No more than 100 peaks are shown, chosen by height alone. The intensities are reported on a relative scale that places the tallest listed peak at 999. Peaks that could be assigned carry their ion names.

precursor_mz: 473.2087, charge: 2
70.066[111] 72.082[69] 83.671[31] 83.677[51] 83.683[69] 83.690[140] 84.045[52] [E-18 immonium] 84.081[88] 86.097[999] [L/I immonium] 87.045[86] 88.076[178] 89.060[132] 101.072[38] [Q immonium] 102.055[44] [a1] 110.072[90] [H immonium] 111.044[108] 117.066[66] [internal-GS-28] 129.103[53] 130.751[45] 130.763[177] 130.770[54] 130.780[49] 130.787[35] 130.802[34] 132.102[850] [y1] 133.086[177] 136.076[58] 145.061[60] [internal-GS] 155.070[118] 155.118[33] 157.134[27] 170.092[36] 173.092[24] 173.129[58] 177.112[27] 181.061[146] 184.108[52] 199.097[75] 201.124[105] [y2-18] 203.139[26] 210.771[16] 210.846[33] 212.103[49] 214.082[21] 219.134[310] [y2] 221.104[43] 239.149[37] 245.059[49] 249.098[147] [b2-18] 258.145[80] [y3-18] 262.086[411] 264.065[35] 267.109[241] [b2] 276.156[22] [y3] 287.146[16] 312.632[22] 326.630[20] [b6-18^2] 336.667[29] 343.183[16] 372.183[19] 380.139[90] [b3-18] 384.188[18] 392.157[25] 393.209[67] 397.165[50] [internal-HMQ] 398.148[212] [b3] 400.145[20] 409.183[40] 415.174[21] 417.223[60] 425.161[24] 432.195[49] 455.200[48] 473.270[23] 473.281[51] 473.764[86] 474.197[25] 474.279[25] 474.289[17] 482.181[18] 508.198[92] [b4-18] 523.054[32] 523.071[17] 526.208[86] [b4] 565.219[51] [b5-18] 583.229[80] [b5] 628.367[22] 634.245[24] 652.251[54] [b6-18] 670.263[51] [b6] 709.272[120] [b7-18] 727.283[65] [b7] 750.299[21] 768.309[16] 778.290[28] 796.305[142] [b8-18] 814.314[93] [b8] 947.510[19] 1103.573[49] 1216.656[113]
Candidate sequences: {"EHMQGSGSL": "high"}
Monoisotopic mass: 944.4022 Da
Error: +0.7 ppm
Explained intensity: 51%
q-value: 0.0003
Protein match: E3 ubiquitin-protein ligase RNF213 (RNF213, Q63HN8)
Species: Homo sapiens
Order not shown by the fragments: E1-H2

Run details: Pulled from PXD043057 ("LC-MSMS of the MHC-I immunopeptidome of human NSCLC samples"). Species of origin: Homo sapiens. Conditions of this sample: material: lung tumor tissue; clinical group: non-small cell lung carcinoma; extract: MHC class I immunoprecipitation (W6/32), eluted peptides. The workflow contained no protease digestion step. The mass spectrometer was orbitrap.